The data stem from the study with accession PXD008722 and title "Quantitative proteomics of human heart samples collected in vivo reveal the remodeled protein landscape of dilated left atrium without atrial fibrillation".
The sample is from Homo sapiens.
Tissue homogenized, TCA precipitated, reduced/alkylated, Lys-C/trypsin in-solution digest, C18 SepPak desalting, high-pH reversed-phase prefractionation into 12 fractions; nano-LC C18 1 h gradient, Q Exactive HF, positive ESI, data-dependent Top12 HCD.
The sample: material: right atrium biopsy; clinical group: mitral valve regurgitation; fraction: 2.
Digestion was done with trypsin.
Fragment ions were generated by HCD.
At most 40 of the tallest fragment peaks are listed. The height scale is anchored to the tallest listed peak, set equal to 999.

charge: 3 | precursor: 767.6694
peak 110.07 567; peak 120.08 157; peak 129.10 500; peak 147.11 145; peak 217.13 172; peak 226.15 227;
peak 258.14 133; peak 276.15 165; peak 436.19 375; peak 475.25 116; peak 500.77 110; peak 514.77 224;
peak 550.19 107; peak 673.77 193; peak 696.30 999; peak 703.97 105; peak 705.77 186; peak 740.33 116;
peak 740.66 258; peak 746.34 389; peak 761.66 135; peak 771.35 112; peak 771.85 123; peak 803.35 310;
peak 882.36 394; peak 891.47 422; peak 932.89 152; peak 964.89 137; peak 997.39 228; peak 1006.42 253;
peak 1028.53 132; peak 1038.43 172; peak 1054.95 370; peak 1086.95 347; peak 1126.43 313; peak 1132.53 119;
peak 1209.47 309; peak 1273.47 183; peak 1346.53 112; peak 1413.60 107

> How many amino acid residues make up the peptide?
Peptide length = 19 residues.

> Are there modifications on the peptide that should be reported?
Yes, oxidation on M10 and carbamidomethylation on C17.

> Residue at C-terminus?
K = lysine.

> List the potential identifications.
KPFGNSLFHM[+15.9949]EDGEPYC[+57.0215]EK
Probability correct: 99%
Competing matches: none close

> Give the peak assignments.
y5 at 696.30; H immonium at 110.07; y1-18 at 129.10; b8 at 891.47; y7 at 882.36; precursor-64^3 at 746.34; y3 at 436.19; y18-64^2 at 1054.95; y18^2 at 1086.95; y9 at 1126.43; b14^2 at 803.35; y10-64 at 1209.47; y17-64^2 at 1006.42; y8 at 997.39; b2 at 226.15; b9^2 at 514.77; y11-64^2 at 673.77; y11^2 at 705.77; y10 at 1273.47; y17^2 at 1038.43; y2 at 276.15; F immonium at 120.08; y16-64^2 at 932.89; y1 at 147.11; y16^2 at 964.89; precursor-18^3 at 761.66; y2-18 at 258.14; b9 at 1028.53; y11-64 at 1346.53; int. EPYC[+57.0215] at 550.19

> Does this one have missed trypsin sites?
No missed cleavages.

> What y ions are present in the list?
y1, y2, y3, y5, y7, y8, y9, y10, y11, y16, y17 and y18.